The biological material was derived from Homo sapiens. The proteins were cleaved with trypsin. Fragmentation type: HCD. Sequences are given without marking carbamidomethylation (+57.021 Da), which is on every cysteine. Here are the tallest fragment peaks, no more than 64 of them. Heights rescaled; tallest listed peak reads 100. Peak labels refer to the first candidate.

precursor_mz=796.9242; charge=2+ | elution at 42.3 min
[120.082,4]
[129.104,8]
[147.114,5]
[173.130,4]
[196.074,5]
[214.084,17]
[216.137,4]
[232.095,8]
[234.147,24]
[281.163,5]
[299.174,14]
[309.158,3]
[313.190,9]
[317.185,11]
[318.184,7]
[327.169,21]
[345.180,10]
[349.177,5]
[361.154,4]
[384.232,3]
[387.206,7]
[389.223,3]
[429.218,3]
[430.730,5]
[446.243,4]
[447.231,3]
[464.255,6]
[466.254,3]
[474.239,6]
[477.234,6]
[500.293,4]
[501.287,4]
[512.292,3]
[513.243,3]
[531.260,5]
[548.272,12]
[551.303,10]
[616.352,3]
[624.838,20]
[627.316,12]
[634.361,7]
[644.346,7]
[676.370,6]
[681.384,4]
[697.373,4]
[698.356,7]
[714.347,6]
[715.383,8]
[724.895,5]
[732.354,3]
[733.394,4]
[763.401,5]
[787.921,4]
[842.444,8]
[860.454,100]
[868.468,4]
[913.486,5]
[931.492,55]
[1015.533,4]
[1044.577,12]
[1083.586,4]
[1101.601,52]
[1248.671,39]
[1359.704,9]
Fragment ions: 147.114 [y1], 234.147 [y2], 349.177 [y3], 477.234 [y4], 548.272 [y5], 676.370 [y6], 763.401 [y7], 860.454 [y8], 430.730 [y8 2+], 931.492 [y9], 466.254 [y9 2+], 1044.577 [y10], 1101.601 [y11], 551.303 [y11 2+], 1248.671 [y12], 624.838 [y12 2+], 681.384 [y13 2+], 724.895 [y14 2+], 232.095 [b3], 345.180 [b4], 733.394 [b8], 1359.704 [b14], 129.104 [y1-H2O], 216.137 [y2-H2O], 842.444 [y8-H2O], 913.486 [y9-H2O], 1083.586 [y11-H2O], 214.084 [b3-H2O], 327.169 [b4-H2O], 474.239 [b5-H2O], 531.260 [b6-H2O], 644.346 [b7-H2O], 715.383 [b8-H2O], 317.185 [a4], 787.921 [prec-H2O 2+], 313.190 [internal-PSK], 318.184 [internal-IFG], 389.223 [internal-FGLA], 627.316 [internal-PSKAQD], 120.082 [imm. F]
Peptide: GSSIFGLAPSKAQDSK [secure]
PTMs: none
Share of listed intensity explained: 82%
Backbone bonds with an ion: 14 of 15
Source protein: Intestinal-type alkaline phosphatase (ALPI, P09923)
Species: Homo sapiens
Neutral mass: 1591.834 Da